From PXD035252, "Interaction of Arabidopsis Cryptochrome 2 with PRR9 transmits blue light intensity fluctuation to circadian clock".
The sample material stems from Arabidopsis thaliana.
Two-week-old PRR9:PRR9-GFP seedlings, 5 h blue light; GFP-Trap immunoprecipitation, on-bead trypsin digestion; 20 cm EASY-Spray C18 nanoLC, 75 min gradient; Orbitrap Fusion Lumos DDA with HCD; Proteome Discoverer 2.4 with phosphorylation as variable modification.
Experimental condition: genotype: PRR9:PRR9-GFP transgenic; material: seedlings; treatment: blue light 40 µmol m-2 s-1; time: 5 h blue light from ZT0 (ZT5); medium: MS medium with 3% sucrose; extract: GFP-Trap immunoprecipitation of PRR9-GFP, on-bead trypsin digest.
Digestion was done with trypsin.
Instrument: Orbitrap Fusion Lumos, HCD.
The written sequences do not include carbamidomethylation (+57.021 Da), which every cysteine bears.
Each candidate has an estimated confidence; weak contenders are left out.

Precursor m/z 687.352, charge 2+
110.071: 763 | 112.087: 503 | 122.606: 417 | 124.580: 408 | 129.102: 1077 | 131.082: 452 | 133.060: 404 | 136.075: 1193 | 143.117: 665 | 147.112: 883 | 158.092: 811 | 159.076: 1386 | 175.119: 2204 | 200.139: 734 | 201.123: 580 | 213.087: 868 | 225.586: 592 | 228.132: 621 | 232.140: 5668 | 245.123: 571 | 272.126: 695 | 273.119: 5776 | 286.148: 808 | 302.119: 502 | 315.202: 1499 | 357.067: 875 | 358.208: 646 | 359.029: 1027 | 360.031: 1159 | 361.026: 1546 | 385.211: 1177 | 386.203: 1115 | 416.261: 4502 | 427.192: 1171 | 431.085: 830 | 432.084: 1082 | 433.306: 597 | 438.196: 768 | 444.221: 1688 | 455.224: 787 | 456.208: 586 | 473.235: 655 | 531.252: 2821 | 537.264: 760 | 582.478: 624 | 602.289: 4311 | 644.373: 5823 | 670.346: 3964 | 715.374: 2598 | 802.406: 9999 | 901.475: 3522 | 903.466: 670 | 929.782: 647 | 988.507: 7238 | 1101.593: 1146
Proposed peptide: TGNLSVSLASPDGR [99%]
Modifications: none; Elemental formula: C56H96N18O22; Theoretical neutral mass: 1372.6947 Da; Share of listed intensity explained: 62%; Bond coverage: 11 of 13; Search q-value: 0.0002; Neutral mass: 1372.689 Da
Ions assigned: 112.087 [imm. R-NH3], 131.082 [a2], 158.092 [y1-NH3], 159.076 [b2], 175.119 [y1], 200.139 [internal NL-CO], 201.123 [internal LS], 213.087 [internal PD], 228.132 [internal NL], 232.140 [y2], 245.123 [a3], 273.119 [b3], 358.208 [a4], 386.203 [b4], 427.192 [y4-NH3], 444.221 [y4], 455.224 [b5-H2O], 456.208 [b5-NH3], 473.235 [b5], 531.252 [y5], 602.289 [y6], 715.374 [y7], 802.406 [y8], 901.475 [y9], 988.507 [y10], 1101.593 [y11]